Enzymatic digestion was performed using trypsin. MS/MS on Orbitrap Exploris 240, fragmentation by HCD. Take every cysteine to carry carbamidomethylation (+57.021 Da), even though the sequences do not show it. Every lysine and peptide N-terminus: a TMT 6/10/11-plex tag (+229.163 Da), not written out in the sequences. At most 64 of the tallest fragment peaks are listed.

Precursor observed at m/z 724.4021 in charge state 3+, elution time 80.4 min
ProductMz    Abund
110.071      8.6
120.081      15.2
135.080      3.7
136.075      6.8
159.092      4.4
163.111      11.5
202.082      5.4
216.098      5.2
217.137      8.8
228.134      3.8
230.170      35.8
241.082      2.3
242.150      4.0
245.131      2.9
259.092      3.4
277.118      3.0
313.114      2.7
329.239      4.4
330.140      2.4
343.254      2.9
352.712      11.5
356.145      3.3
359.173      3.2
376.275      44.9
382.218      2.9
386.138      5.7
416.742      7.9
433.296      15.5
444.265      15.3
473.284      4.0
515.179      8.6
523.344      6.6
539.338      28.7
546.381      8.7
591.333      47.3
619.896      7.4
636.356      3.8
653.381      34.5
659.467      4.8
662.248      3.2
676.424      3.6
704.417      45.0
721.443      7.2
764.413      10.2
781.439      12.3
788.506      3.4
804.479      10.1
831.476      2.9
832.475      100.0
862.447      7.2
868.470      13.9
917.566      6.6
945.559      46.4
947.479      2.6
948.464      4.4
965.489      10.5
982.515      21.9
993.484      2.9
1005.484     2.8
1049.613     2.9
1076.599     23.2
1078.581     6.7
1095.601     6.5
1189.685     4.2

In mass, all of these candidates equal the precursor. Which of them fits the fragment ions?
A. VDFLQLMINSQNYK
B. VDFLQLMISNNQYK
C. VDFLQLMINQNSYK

Selected: A, VDFLQLMINSQNYK.

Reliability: almost certain
Assignments: 120.081 is Imm-F, 136.075 is Imm-Y, 202.082 is int. NS, 216.098 is int. SQ, 217.137 is int. LM-CO, 228.134 is int. IN, 230.170 is tag ion, 242.150 is int. LQ, 245.131 is int. LM, 329.239 is b1, 330.140 is int. NSQ, 359.173 is int. MIN, 376.275 is y1, 444.265 is b2, 539.338 is y2, 591.333 is b3, 636.356 is y3-NH3, 653.381 is y3, 676.424 is a4, 704.417 is b4, 764.413 is y4-NH3, 781.439 is y4, 804.479 is a5, 832.475 is b5, 868.470 is y5, 917.566 is a6, 945.559 is b6, 965.489 is y6-NH3, 982.515 is y6, 1076.599 is b7, 1078.581 is y7-NH3, 1095.601 is y7, 1189.685 is b8